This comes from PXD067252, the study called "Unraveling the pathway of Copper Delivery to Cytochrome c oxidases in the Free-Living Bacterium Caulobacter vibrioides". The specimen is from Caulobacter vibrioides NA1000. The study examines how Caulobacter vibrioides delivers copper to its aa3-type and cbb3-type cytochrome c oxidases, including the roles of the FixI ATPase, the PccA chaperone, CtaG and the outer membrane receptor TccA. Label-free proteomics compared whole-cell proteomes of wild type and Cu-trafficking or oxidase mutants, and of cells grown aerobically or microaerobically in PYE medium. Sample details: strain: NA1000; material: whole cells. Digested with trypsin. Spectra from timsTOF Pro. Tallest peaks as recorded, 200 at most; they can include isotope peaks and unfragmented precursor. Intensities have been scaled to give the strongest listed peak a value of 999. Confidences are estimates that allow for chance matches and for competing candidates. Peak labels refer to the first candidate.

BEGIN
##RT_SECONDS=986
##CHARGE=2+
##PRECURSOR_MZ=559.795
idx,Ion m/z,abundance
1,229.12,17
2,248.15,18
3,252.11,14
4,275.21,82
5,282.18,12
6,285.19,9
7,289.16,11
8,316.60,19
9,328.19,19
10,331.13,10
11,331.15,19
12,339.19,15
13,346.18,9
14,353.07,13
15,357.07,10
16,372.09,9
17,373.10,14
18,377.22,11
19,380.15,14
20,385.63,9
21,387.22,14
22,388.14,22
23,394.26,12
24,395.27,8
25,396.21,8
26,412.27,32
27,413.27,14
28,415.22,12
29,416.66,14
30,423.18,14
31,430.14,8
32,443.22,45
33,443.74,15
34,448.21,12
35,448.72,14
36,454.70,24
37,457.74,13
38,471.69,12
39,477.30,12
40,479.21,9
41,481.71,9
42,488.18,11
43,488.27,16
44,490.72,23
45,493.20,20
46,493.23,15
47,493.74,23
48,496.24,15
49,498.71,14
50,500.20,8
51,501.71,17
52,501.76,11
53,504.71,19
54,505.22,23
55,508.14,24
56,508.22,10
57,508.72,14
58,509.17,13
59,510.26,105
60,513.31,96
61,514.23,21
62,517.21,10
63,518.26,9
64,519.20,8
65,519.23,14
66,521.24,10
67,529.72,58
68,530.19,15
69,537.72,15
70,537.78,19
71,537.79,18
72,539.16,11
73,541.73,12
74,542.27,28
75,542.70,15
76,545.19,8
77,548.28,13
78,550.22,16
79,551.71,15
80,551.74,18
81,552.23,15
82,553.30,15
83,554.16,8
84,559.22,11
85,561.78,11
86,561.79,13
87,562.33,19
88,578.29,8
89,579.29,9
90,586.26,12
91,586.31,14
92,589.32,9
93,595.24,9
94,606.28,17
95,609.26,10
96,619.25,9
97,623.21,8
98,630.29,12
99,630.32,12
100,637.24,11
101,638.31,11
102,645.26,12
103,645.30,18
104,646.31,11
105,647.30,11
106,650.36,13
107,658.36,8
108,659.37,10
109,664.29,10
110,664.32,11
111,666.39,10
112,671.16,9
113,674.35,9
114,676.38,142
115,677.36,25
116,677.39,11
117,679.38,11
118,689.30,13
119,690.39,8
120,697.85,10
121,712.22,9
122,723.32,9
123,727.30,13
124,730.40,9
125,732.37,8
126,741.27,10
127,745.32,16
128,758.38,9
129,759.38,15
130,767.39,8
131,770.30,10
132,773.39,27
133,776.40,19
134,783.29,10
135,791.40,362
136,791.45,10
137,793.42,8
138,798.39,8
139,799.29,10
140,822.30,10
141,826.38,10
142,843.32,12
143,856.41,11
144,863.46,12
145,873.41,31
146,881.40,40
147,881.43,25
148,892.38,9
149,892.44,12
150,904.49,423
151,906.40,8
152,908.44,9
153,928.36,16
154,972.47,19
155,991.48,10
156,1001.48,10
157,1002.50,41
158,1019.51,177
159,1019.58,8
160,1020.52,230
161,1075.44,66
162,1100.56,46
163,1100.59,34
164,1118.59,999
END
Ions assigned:
ion	m/z
y(2)+	275.21
b(3)+	328.19
y(6)++	396.21
y(3)+	412.27
y(3)+ iso1	413.27
a(4)+	415.22
b(4)+	443.22
y(7)-H2O++	443.74
internal IDYT	493.23
y(8)++	510.26
y(4)+	513.31
b(5)+	606.28
y(5)-H2O+	658.36
y(5)+	676.38
b(6)-H2O+	689.30
y(6)-H2O+	773.39
y(6)+	791.40
b(7)-H2O+	826.38
y(7)+	904.49
b(8)+	972.47
y(8)-NH3+	1002.50
y(8)+	1019.51
parent+	1118.59
Leading candidate: VDIDYTHKK (high, 99%)
Modifications: none | Theoretical neutral mass: 1117.5768 Da | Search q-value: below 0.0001 | Protein: Elongation factor G (fusA, B8H414)